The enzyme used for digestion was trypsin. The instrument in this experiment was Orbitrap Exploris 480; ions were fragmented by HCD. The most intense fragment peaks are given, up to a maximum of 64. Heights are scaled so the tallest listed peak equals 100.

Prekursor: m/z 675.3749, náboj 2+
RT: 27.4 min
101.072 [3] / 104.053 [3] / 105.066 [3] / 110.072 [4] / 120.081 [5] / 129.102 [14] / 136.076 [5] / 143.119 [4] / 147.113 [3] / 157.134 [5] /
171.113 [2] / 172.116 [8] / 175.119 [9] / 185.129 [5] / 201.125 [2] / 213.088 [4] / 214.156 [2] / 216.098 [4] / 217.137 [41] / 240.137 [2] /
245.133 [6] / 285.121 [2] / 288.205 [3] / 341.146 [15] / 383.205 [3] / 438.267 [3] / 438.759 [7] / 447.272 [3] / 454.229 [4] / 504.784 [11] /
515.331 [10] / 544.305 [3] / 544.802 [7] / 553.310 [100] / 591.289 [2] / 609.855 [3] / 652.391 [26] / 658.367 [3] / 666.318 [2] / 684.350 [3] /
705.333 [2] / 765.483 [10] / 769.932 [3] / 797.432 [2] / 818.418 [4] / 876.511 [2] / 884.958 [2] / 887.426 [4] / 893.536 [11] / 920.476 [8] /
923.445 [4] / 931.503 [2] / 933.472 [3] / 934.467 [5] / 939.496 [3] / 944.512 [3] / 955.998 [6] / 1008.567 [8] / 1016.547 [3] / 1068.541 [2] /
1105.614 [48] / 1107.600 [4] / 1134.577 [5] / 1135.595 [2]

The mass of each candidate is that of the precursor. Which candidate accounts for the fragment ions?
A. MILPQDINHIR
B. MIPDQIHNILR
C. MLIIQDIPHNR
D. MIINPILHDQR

MIPDQIHNILR, option B.

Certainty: very strong
Marked peaks: 553.310 y9^2; 1105.614 y9; 217.137 a2; 652.391 y5; 341.146 int PDQ; 893.536 y7; 504.784 y8^2; 765.483 y6; 515.331 y4; 175.119 y1; 1008.567 y8; 438.759 y7-NH3^2; 544.802 y9-NH3^2; 245.133 b2; 454.229 int IPDQ; 213.088 int PD; 110.072 immonium H; 104.053 immonium M; 544.305 y9-H2O^2; 447.272 y7^2; 101.072 immonium Q; 288.205 y2; 609.855 y10^2; 876.511 y7-NH3; 591.289 int PDQIH; 705.333 int PDQIHN